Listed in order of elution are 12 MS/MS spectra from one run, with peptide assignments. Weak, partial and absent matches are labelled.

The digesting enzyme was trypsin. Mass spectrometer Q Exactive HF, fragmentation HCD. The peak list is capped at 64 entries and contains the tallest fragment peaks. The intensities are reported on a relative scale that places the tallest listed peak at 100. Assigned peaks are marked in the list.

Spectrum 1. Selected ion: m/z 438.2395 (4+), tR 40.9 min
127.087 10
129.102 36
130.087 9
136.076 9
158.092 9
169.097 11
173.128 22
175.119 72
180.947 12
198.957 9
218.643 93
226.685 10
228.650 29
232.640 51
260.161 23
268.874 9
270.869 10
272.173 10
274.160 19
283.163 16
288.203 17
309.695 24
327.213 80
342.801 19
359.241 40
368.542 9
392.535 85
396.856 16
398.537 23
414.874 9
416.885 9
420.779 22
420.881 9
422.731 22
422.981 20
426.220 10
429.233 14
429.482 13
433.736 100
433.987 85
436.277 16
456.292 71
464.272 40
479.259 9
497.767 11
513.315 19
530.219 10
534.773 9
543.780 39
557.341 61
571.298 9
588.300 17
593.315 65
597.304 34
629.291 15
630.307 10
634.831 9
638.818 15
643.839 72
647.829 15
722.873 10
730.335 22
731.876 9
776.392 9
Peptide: no reliable match

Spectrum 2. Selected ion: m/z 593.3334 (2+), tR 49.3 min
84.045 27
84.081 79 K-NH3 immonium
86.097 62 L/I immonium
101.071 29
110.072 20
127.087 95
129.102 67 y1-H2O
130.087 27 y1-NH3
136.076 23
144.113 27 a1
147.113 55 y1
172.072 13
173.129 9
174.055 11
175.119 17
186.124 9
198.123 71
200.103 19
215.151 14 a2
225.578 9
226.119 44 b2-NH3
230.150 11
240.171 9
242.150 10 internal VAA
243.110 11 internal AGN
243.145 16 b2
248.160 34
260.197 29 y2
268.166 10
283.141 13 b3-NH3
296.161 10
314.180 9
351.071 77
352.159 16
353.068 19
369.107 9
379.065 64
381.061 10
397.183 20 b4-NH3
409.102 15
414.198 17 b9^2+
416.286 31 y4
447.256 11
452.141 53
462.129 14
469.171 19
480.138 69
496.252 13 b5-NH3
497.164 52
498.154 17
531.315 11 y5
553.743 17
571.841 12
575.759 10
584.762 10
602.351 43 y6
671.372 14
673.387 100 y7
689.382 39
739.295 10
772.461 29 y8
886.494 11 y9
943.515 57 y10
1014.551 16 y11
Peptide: K(+43.01)AGNVAADGVIK
Est. probability: 85%
Other possibilities: none of these - 15%
Order not fixed by the main ion series: none

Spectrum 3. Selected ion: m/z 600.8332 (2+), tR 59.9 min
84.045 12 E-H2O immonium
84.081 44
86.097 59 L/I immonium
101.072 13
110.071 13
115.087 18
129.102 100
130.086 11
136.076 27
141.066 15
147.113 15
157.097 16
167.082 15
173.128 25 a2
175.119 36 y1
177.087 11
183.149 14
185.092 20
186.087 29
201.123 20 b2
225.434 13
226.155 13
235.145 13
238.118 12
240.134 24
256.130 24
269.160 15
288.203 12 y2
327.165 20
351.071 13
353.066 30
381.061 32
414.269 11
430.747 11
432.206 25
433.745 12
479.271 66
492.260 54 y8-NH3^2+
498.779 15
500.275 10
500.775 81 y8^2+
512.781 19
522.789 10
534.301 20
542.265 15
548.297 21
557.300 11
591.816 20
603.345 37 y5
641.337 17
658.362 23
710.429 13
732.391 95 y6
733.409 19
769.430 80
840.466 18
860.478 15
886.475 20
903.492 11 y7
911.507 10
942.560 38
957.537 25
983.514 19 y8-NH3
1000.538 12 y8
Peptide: LSPK(+43.01)ESEVLR
Est. probability: 55%
Other possibilities: (+43.01)-LSPKESEVLR - 35%; none of these - 10%

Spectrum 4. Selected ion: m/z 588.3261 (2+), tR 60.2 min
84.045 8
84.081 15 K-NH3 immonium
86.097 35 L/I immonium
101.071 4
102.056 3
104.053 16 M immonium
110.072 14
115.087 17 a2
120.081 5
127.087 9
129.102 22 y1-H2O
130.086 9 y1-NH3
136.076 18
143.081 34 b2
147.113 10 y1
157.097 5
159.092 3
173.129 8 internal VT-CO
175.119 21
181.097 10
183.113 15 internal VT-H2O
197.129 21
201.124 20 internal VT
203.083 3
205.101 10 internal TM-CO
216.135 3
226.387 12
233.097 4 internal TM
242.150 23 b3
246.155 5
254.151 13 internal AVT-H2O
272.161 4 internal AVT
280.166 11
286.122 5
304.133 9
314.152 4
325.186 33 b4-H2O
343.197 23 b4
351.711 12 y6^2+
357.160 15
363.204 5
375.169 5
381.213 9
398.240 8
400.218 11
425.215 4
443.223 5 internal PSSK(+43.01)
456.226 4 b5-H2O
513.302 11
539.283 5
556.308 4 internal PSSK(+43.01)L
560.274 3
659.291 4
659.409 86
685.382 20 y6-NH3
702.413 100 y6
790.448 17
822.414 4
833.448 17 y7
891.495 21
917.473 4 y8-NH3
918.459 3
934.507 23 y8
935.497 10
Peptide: AAVTMPSSK(+43.01)LK
Est. probability: 90%
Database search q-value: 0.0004 | Order not fixed by the main ion series: P6-L10

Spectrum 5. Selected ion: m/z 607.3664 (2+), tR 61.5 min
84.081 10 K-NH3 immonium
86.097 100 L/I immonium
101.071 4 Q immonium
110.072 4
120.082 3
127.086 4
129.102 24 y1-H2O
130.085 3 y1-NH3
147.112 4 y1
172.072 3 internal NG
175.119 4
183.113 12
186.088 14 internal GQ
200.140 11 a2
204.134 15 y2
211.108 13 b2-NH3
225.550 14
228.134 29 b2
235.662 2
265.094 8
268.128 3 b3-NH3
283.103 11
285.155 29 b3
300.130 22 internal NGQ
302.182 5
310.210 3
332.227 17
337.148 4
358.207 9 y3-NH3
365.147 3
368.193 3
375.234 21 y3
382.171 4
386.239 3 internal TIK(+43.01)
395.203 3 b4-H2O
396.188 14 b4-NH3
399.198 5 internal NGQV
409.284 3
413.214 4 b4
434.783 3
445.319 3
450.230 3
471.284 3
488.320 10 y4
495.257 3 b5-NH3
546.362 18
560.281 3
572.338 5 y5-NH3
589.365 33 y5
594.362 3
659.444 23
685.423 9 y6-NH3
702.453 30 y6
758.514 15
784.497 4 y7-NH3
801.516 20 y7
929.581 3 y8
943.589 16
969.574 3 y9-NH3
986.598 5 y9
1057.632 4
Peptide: INGQVITIK(+43.01)GK
Est. probability: 90%
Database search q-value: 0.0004 | Order not fixed by the main ion series: I1-N2

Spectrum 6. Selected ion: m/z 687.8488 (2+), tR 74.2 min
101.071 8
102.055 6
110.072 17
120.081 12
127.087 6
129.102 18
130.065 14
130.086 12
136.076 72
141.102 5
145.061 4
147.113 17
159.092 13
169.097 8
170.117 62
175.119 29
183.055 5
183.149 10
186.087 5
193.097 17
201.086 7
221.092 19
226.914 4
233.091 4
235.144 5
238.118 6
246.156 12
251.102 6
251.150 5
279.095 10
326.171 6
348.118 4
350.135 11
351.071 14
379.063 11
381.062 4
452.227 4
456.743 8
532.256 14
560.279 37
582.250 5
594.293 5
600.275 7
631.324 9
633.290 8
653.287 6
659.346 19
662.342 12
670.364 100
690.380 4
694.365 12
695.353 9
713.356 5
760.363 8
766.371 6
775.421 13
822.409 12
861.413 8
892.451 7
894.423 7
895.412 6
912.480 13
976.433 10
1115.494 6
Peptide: no peptide assigned

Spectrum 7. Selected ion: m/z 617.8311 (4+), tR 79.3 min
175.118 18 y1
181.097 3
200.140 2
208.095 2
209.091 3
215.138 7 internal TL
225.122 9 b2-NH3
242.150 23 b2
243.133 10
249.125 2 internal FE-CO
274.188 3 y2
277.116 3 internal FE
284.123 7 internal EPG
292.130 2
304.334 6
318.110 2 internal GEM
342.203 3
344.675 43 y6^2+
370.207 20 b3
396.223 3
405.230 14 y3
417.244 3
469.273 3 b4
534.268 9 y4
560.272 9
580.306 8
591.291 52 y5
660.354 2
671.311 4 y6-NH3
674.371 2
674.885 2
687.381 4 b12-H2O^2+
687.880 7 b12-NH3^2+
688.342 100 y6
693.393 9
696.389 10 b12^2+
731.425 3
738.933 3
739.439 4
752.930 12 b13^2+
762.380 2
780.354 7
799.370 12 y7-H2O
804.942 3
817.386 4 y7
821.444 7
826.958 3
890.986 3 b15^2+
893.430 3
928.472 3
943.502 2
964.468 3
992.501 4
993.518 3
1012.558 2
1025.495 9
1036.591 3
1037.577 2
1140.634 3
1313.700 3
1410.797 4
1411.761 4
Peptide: LQQVGDK(+43.01)PRPKTLFEPGEMVR
Est. probability: 40%
Other possibilities: LQQVGDKPRPK(+43.01)TLFEPGEMVR - 40%; none of these - 20%

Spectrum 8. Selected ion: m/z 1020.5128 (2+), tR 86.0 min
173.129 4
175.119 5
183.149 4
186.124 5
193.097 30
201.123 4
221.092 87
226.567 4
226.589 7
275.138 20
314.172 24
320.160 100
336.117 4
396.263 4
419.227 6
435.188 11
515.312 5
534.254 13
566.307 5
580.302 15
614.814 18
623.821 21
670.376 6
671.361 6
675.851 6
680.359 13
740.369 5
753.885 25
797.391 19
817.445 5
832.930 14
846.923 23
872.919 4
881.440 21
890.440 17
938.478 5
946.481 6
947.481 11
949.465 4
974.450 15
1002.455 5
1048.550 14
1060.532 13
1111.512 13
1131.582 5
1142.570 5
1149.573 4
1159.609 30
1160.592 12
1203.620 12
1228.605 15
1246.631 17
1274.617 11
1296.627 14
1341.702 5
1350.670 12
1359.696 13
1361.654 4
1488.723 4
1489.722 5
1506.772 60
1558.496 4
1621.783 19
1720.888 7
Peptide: no confident match

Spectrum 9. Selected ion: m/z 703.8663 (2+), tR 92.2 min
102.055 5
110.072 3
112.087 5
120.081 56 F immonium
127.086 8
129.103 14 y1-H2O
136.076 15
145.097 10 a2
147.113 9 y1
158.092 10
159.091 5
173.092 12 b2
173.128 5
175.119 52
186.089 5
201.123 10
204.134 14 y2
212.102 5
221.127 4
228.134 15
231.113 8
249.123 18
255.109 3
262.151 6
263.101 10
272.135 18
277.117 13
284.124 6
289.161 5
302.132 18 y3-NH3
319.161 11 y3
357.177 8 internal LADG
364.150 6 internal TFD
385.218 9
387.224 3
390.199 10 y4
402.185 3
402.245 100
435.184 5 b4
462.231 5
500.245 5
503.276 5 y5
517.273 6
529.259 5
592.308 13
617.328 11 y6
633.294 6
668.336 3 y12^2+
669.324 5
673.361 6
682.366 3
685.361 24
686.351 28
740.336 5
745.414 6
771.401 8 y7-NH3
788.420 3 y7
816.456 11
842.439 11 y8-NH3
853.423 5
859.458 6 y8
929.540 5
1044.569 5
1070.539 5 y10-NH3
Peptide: ATFDLAK(+43.01)NLADGK
Est. probability: 85%
Other possibilities: none of these - 15%
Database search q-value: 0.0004 | Order not fixed by the main ion series: F3-D4

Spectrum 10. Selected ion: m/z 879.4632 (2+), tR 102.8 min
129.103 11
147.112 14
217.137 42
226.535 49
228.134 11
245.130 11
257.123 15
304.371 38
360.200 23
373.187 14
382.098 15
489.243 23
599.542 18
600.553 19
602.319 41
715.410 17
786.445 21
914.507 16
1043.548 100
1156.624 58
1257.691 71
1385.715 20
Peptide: unknown

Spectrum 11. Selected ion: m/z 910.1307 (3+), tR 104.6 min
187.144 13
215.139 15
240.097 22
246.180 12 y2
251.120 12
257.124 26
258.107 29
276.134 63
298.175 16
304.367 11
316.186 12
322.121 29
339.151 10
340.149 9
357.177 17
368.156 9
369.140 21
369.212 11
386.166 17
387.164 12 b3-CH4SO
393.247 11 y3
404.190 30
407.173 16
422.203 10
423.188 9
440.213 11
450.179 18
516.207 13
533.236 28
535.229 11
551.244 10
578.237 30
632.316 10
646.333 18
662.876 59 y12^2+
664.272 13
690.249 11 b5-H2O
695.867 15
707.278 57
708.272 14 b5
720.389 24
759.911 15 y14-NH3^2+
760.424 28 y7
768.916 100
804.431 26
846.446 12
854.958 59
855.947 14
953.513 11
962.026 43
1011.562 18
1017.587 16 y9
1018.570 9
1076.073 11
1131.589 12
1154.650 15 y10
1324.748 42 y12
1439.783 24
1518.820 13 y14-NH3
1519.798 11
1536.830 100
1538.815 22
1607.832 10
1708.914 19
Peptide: (+27.99)-M(+15.99)FQQEVTITAPNGLHTRPAAQFVK
Est. probability: 30%
Other possibilities: none of these - 70%

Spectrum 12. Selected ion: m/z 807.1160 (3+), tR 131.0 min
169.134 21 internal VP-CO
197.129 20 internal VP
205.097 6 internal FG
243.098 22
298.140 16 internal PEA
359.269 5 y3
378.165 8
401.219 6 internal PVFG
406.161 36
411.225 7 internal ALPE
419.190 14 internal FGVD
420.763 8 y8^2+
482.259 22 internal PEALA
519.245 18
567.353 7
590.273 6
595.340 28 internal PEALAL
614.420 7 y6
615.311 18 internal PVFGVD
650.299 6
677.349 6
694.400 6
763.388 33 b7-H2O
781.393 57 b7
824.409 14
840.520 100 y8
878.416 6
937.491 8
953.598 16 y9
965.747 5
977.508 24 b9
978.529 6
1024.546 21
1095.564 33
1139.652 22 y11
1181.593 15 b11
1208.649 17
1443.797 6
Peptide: AHNK(+43.01)TSVPVFGVDALPEALALVK
Est. probability: 40%
Other possibilities: none of these - 60%